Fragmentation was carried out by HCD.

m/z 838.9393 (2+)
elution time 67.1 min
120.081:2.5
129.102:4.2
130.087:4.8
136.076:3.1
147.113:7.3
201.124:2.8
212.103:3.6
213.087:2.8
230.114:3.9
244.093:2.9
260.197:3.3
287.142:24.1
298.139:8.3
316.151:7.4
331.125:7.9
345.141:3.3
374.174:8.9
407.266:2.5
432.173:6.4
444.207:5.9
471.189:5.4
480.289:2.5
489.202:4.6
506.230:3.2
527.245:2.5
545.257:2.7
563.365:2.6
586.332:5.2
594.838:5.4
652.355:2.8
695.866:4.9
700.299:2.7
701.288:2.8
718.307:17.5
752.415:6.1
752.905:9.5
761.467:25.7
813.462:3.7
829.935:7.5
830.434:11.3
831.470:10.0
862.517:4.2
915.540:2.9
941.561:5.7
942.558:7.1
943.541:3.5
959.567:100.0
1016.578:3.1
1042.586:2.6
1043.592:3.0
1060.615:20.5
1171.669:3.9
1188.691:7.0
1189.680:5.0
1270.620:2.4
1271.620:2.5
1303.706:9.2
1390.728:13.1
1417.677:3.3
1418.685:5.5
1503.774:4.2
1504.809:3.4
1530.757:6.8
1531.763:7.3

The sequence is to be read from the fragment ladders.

The precursor at m/z 838.9393, charge 2+, has a neutral mass of 1675.864 Da.

Series: y; read from: C-terminus; start: water plus a proton (19.018):
y1 147.113: +128.095 = K
y2 260.197: +113.084 = L/I
y3 407.266: +147.069 = F
y4 563.365: +156.099 = R
y6 761.467: +198.102 = a gap consistent with P + T
y7 862.517: +101.050 = T
y8 959.567: +97.050 = P
y9 1060.615: +101.048 = T
y11 1303.706: +243.091 = a gap consistent with D + Q, or E + N, or G + W
y12 1390.728: +87.022 = S
From the last y ion to the intact peptide (MH+): 286.14 = a gap of unknown composition

In the b series, reading runs from the N-terminus and begins at a proton (1.007):
b 287.142: +286.135 = a gap of unknown composition
b 374.174: +87.032 = S
b 489.202: +115.028 = D
b 718.307: +229.105 = a gap consistent with Q + T
b 1270.620: +552.313 = a gap of unknown composition
b 1417.677: +147.057 = F
b 1530.757: +113.080 = L/I
From the last b ion to the whole peptide (MH+ - H2O): 128.10 = K

b 489.202 plus y 1060.615 differs from the neutral mass plus two protons by 128.06 = Q

Putting the steps together: (286.135 Da)SDQTPT(198.102 Da)RFLK. This is not a full sequence. Read L as L or I.

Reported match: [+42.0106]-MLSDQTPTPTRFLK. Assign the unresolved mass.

[+42.0106]-ML accounts for the 286.135 gap (calc. 286.135).
PT accounts for the 198.102 gap (calc. 198.100).
Its calculated mass is 1675.860 Da, and the precursor gives 1675.864.

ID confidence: firm
Ions assigned:
147.113: y1 +K
260.197: y2 +L
407.266: y3 +F
563.365: y4 +R
761.467: y6 +PT
862.517: y7 +T
959.567: y8 +P
480.289: y8^2+
1060.615: y9 +T
594.838: y10^2+ +Q
1303.706: y11 +D
652.355: y11^2+
1390.728: y12 +S
695.866: y12^2+
752.415: y13^2+ +L
287.142: b2 +[+42.0106]-ML
374.174: b3 +S
489.202: b4 +D
718.307: b6 +QT
1270.620: b11
1417.677: b12 +F
1530.757: b13 +L
129.102: y1-H2O
130.087: y1-NH3
941.561: y8-H2O
1043.592: y9-NH3
586.332: y10-NH3^2+
471.189: b4-H2O
700.299: b6-H2O
701.288: b6-NH3
829.935: p-H2O^2+
201.124: int LS
212.103: int QT-H2O
230.114: int QT
244.093: int DQ
298.139: int LSD-H2O
316.151: int LSD
331.125: int SDQ
345.141: int DQT
432.173: int SDQT
444.207: int LSDQ
120.081: F immonium
830.434: p-H2O^2+ isotope
1271.620: b11 isotope
1418.685: b12 isotope
1531.763: b13 isotope